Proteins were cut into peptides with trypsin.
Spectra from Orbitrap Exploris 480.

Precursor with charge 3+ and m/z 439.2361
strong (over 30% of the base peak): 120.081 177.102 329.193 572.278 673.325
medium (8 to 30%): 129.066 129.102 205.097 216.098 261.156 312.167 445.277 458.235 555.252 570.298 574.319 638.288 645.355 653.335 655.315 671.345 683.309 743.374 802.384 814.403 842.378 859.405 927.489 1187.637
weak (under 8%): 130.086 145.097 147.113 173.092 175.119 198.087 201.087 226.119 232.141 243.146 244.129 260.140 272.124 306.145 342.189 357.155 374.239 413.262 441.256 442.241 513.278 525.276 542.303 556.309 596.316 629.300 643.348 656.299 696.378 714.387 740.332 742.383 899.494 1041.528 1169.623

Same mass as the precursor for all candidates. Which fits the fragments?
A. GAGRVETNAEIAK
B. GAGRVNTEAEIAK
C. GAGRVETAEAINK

C, namely GAGRVETAEAINK. Matches among the b and y ions: 8 for A, 5 for B and 13 for C.

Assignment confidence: 99%
Ion assignments: 1187.637 y11+, 261.156 y2+, 574.319 y5+, 445.277 y4+, 570.298 b6+, 653.335 b7-H2O+, 671.345 b7+, 129.102 y1-H2O+, 129.066 b2+, 645.355 y6+, 1169.623 y11-H2O+, 374.239 y3+, 244.129 y2-NH3+, 742.383 b8+, 556.309 y5-H2O+, 147.113 y1+, 542.303 a6+, 442.241 int GRVE, 714.387 a8+, 342.189 b4+, 643.348 a7+, 243.146 y2-H2O+, 272.124 int AEA, 413.262 a5+, 441.256 b5+, 130.086 y1-NH3+
Further peaks fit a co-eluting peptide: GFTNEPGR/2 at m/z 439.21, with 175.119 y1+, 205.097 b2+, 232.141 y2+, 306.145 b3+, 329.193 y3+, 458.235 y4+, 572.278 y5+, 673.325 y6+